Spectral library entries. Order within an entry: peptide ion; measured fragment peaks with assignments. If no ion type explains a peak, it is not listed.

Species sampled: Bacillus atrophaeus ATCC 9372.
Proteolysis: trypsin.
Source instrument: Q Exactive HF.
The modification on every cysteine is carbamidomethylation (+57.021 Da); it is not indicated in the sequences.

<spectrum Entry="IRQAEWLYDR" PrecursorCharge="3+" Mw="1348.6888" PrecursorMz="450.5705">
<peaks>
  <ion mz="101.0709" intensity="7" ion="Q immonium"/>
  <ion mz="102.0551" intensity="22" ion="E immonium"/>
  <ion mz="136.0753" intensity="29" ion="Y immonium"/>
  <ion mz="159.0911" intensity="61" ion="W immonium"/>
  <ion mz="175.1187" intensity="68" ion="y1"/>
  <ion mz="253.1647" intensity="8" ion="b2-NH3"/>
  <ion mz="270.1905" intensity="9" ion="b2"/>
  <ion mz="290.1439" intensity="9" ion="y2"/>
  <ion mz="291.1516" intensity="7" ion="b5-NH3^2"/>
  <ion mz="398.2480" intensity="10" ion="b3"/>
  <ion mz="453.2066" intensity="100" ion="y3"/>
  <ion mz="469.2855" intensity="20" ion="b4"/>
  <ion mz="566.2911" intensity="50" ion="y4"/>
  <ion mz="570.3367" intensity="17" ion="a5"/>
  <ion mz="598.3306" intensity="69" ion="b5"/>
  <ion mz="752.3689" intensity="28" ion="y5"/>
  <ion mz="756.4077" intensity="9" ion="a6"/>
  <ion mz="784.4075" intensity="35" ion="b6"/>
</peaks>
</spectrum>
Conf.: confident

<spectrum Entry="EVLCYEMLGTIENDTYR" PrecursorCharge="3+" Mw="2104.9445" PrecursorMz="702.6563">
<peaks>
  <ion mz="175.1188" intensity="19" ion="y1"/>
  <ion mz="187.1436" intensity="13" ion="internal TI-CO"/>
  <ion mz="201.1231" intensity="33" ion="a2"/>
  <ion mz="211.1071" intensity="5" ion="b2-H2O"/>
  <ion mz="215.1389" intensity="9" ion="internal TI"/>
  <ion mz="229.1179" intensity="15" ion="b2"/>
  <ion mz="243.1335" intensity="6" ion="internal IE"/>
  <ion mz="265.1181" intensity="5" ion="internal TY"/>
  <ion mz="274.1212" intensity="11" ion="internal LC"/>
  <ion mz="293.1127" intensity="13" ion="internal YE"/>
  <ion mz="296.1055" intensity="9" ion="internal CY-CO"/>
  <ion mz="324.1007" intensity="8" ion="internal CY"/>
  <ion mz="324.1903" intensity="6" ion="b3-H2O"/>
  <ion mz="331.1238" intensity="20" ion="internal NDT"/>
  <ion mz="338.1815" intensity="8" ion="y2"/>
  <ion mz="424.1508" intensity="8" ion="internal YEM"/>
  <ion mz="439.2298" intensity="24" ion="y3"/>
  <ion mz="453.1429" intensity="23" ion="internal CYE"/>
  <ion mz="484.2206" intensity="8" ion="b4-H2O"/>
  <ion mz="502.2341" intensity="5" ion="b4"/>
  <ion mz="525.7437" intensity="4" ion="y9-H2O^2"/>
  <ion mz="554.2565" intensity="11" ion="y4"/>
  <ion mz="584.1799" intensity="6" ion="internal CYEM"/>
  <ion mz="651.2735" intensity="5" ion="y5-NH3"/>
  <ion mz="668.2990" intensity="48" ion="y5"/>
  <ion mz="776.3270" intensity="9" ion="b6-H2O"/>
  <ion mz="779.3289" intensity="13" ion="y6-H2O"/>
  <ion mz="780.3152" intensity="10" ion="y6-NH3"/>
  <ion mz="794.3403" intensity="15" ion="b6"/>
  <ion mz="797.3409" intensity="100" ion="y6"/>
  <ion mz="910.4245" intensity="31" ion="y7"/>
  <ion mz="925.3773" intensity="14" ion="b7"/>
  <ion mz="1011.4714" intensity="13" ion="y8"/>
  <ion mz="1038.4547" intensity="5" ion="b8"/>
  <ion mz="1050.4841" intensity="32" ion="y9-H2O"/>
  <ion mz="1068.4943" intensity="43" ion="y9"/>
  <ion mz="1163.5664" intensity="15" ion="y10-H2O"/>
  <ion mz="1181.5745" intensity="8" ion="y10"/>
  <ion mz="1294.6127" intensity="8" ion="y11-H2O"/>
</peaks>
</spectrum>
Conf.: confident

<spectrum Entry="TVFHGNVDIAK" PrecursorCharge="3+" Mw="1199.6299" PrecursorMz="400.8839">
<peaks>
  <ion mz="84.0812" intensity="35" ion="K-NH3 immonium"/>
  <ion mz="86.0968" intensity="38" ion="L/I immonium"/>
  <ion mz="101.1075" intensity="4" ion="K immonium"/>
  <ion mz="110.0710" intensity="26" ion="H immonium"/>
  <ion mz="120.0808" intensity="21" ion="F immonium"/>
  <ion mz="129.1020" intensity="42" ion="y1-H2O"/>
  <ion mz="130.0862" intensity="24" ion="y1-NH3"/>
  <ion mz="147.1124" intensity="48" ion="y1"/>
  <ion mz="173.1282" intensity="100" ion="a2"/>
  <ion mz="201.1232" intensity="15" ion="b2"/>
  <ion mz="218.1493" intensity="26" ion="y2"/>
  <ion mz="257.1383" intensity="11" ion="internal FH-CO"/>
  <ion mz="285.1333" intensity="27" ion="internal FH"/>
  <ion mz="331.2335" intensity="13" ion="y3"/>
  <ion mz="386.1683" intensity="6" ion="internal GNVD"/>
  <ion mz="427.2286" intensity="40" ion="y8^2"/>
  <ion mz="446.2613" intensity="9" ion="y4"/>
  <ion mz="483.2455" intensity="12" ion="b9-H2O^2"/>
  <ion mz="500.7636" intensity="13" ion="y9^2"/>
  <ion mz="716.3912" intensity="45" ion="y7"/>
  <ion mz="853.4472" intensity="7" ion="y8"/>
  <ion mz="870.4002" intensity="5" ion="b8"/>
</peaks>
</spectrum>
Conf.: confident